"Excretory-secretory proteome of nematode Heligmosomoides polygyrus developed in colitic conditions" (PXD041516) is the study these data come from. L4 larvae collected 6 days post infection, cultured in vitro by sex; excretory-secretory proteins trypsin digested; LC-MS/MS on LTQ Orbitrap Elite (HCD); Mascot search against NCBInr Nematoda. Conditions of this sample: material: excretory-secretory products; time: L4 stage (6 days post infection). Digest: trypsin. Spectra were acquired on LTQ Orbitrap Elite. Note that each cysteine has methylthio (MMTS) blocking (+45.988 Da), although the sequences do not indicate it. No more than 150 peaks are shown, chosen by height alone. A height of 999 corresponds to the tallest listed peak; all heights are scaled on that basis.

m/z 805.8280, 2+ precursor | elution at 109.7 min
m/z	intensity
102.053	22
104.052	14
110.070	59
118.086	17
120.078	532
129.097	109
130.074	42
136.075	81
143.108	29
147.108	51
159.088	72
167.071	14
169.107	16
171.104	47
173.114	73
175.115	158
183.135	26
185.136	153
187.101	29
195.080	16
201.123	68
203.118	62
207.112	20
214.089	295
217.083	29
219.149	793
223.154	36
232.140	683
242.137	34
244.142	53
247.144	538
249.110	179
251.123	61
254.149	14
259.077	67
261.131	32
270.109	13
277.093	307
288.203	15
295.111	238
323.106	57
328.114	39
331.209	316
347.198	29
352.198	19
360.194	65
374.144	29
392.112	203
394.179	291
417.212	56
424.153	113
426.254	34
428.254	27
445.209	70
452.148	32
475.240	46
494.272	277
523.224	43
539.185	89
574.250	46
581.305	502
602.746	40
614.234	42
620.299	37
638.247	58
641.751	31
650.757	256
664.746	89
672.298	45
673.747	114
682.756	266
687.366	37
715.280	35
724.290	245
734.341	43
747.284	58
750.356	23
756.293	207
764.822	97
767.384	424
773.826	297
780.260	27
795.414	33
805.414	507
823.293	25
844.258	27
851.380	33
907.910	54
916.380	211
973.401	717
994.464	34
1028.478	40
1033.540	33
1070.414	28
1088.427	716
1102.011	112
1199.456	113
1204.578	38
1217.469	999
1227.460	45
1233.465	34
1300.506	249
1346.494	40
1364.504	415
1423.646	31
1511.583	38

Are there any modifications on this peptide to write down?
The answer is yes: oxidation on M3.

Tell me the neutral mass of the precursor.
1609.641 Da, the result of (m/z minus 1.00728) times 2.

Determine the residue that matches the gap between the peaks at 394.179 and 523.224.
A residue mass of 129.043, that of glutamate (E), matches the observed gap of 129.045.

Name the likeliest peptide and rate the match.
VFM(ox)EDGCWSYVGR [near certain]

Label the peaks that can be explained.
y2 at 232.140, y3 at 331.209, y4 at 494.272, y5 at 581.305, y6 at 767.384, y7 at 916.380, y8 at 973.401, y9 at 1088.427, y10 at 1217.469, y11 at 1364.504, y11^2 at 682.756, y12 at 1511.583, y12^2 at 756.293, b2 at 247.144, b3 at 394.179, b4 at 523.224, b5 at 638.247, y6-NH3 at 750.356, y9-H2O at 1070.414, y10-H2O at 1199.456, y11-CH4SO at 1300.506, y11-H2O at 1346.494, y11-CH4SO^2 at 650.757, y11-H2O^2 at 673.747, y12-CH4SO^2 at 724.290, y12-H2O^2 at 747.284, b5-CH4SO at 574.250, a2 at 219.149, precursor-CH4SO^2 at 773.826, int(FM(ox)) at 295.111, int(M(ox)ED) at 392.112, int(FM(ox)E) at 424.153, M immonium at 104.052, Y immonium at 136.075

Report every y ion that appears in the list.
y2, y3, y4, y5, y6, y7, y8, y9, y10, y11 and y12.

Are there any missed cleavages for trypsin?
Count: 0.

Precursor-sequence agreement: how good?
Error +3.2 ppm vs. calculated m/z 805.8255.

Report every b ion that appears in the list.
b2, b3, b4 and b5.